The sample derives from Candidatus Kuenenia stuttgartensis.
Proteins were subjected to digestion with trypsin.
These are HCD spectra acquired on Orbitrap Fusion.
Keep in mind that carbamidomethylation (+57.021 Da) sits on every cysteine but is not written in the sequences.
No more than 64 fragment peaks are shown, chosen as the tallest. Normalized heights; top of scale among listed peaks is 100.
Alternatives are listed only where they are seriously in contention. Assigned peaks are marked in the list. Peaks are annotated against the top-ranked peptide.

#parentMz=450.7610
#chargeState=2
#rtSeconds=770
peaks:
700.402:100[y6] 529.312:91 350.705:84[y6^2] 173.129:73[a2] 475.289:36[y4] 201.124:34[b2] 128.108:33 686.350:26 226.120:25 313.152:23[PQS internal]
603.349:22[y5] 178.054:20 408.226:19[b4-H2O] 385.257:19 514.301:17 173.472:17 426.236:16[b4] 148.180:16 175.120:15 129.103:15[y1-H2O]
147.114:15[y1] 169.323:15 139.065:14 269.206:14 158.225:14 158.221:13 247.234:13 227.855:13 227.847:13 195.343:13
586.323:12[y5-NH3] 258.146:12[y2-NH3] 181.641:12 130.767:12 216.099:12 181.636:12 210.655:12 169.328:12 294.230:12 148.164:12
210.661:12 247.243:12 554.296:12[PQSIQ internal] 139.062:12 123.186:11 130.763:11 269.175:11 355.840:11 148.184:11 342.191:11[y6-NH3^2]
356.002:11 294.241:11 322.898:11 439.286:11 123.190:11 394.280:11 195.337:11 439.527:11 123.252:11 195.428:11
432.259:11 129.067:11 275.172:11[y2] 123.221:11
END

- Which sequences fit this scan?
  VTPQSIQK - 0.98

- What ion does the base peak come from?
  m/z 700.402 is due to y6, that is, the last 6 residues (PQSIQK), charge 1+.

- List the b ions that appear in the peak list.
  b2 and b4.